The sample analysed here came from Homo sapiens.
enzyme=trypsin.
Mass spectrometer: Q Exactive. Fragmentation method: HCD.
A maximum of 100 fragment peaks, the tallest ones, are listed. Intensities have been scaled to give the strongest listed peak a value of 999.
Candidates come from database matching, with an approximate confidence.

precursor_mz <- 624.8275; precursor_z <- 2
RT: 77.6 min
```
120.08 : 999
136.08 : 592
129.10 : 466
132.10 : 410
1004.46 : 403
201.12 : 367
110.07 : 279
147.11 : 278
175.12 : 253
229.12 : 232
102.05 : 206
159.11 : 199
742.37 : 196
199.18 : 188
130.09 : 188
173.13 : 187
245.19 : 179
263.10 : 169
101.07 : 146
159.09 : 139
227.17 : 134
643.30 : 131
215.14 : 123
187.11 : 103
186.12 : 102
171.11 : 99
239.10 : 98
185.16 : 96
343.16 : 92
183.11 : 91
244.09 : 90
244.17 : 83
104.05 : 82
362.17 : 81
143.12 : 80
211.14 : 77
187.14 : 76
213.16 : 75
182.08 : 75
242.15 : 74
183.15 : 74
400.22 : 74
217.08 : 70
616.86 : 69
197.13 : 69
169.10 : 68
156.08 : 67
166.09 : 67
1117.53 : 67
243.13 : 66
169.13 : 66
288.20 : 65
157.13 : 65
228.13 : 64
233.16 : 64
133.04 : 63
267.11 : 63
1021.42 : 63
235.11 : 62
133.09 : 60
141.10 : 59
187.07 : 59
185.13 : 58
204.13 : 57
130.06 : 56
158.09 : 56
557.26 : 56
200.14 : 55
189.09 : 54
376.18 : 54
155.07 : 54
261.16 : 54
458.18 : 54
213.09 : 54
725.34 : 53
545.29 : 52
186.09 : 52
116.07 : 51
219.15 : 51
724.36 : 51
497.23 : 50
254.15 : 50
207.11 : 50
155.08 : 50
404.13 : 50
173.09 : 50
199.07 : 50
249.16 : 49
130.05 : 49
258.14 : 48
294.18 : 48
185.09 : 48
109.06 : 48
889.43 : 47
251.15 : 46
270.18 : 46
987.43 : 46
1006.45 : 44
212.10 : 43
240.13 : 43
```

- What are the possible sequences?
  GKDVNEVFDLL
Chance of being right: 99%

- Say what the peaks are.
  132.10 y1
245.19 y2
186.12 b2
400.22 b4
643.30 b6
742.37 b7
889.43 b8
1004.46 b9
227.17 y2-H2O
169.10 b2-NH3
497.23 b5-NH3
724.36 b7-H2O
725.34 b7-NH3
343.16 VNE internal
362.17 VFD internal
376.18 EVF internal
458.18 DVNE internal
102.05 E immonium
120.08 F immonium

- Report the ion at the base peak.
  m/z: 120.08 | Ion: F immonium | Description: the immonium ion of phenylalanine